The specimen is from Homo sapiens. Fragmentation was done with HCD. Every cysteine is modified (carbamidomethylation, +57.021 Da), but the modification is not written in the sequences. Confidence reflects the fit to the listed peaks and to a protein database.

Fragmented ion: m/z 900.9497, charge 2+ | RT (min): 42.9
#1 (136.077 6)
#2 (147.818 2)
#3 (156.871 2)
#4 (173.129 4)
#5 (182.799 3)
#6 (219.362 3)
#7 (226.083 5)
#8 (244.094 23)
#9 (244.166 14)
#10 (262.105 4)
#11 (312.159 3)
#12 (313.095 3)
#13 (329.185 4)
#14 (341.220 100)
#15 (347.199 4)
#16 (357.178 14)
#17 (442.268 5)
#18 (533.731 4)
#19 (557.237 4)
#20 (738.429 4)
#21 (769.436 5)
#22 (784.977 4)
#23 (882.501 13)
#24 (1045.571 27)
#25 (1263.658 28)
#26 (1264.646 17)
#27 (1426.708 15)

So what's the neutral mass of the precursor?
Neutral mass = 2 × (m/z − 1.00728) = 1799.885 Da.

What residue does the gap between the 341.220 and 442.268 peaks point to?
A difference of 101.048 is observed; it matches threonine (T), residue mass 101.048.

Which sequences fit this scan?
SSSIYSMYLQQATPPK
P(correct): 99%

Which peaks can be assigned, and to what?
136.077 → immonium Y
244.094 → b3-H2O
244.166 → y2
262.105 → b3
341.220 → y3
357.178 → b4-H2O
442.268 → y4
882.501 → y8
1045.571 → y9
1426.708 → y12

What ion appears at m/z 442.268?
m/z 442.268 represents y4, namely the last 4 residues (TPPK), charge 1+.